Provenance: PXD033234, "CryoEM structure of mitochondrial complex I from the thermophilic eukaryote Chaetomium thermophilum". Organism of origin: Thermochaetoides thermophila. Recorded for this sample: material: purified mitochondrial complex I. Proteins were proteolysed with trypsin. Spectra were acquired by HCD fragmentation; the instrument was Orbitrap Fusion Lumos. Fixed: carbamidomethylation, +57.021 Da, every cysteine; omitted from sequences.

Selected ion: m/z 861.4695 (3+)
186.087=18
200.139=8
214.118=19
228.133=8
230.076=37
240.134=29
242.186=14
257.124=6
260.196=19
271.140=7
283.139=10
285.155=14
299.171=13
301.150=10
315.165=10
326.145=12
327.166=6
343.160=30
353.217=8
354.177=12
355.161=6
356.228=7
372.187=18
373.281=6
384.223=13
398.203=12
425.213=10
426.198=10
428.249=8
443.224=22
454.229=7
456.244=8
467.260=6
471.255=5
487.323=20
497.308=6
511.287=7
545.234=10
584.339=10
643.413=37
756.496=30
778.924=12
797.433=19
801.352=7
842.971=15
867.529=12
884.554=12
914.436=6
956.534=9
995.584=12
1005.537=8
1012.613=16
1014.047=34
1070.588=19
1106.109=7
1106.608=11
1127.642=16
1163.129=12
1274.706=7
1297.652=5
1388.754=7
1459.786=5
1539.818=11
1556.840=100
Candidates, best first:
* ASVNALN(deam)NLKPANFDQQLGVNIIK, high
* ASVNALNN(deam)LKPANFDQQLGVNIIK, very low
Mods: deamidation on N7
Elemental formula: C114H188N32O36
Precursor mass error: +0.1 ppm
Matched intensity: 86%
Backbone bonds with an ion: 18 of 23
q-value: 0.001
Measured neutral mass: 2581.387 Da
Ion assignments for the first candidate:
y14 1556.840
internal-N(deam)N 230.076
y6 643.413
y18(2+) 1014.047
y7 756.496
internal-LN(deam)N 343.160
b3-H2O 240.134
b5 443.224
y4 487.323
internal-VN 214.118
y19(2+) 1070.588
y2 260.196
internal-NA 186.087
b4 372.187
y9 1012.613
y10 1127.642
y15(2+) 842.971
y2-H2O 242.186
internal-VNA 285.155
internal-NAL 299.171
internal-LGVN 384.223
y21(2+) 1163.129
b4-H2O 354.177
y9-NH3 995.584
y14(2+) 778.924
y8 884.554
y8-NH3 867.529
y14-NH3 1539.818
y20(2+) iso1 1106.608
internal-SVN 301.150
internal-PANFD 545.234
b5-NH3 426.198
internal-PAN 283.139
b5-H2O 425.213
y17(2+) 956.534
y18-NH3(2+) 1005.537
internal-NL 228.133
internal-NL-CO 200.139
internal-LN(deam)NL 456.244
y20(2+) 1106.109
internal-GVN 271.140
y11 1274.706
internal-NLK 356.228
y12 1388.754
internal-QQ 257.124
y3 373.281
b4-NH3 355.161
y13 1459.786
internal-N(deam)NLK 471.255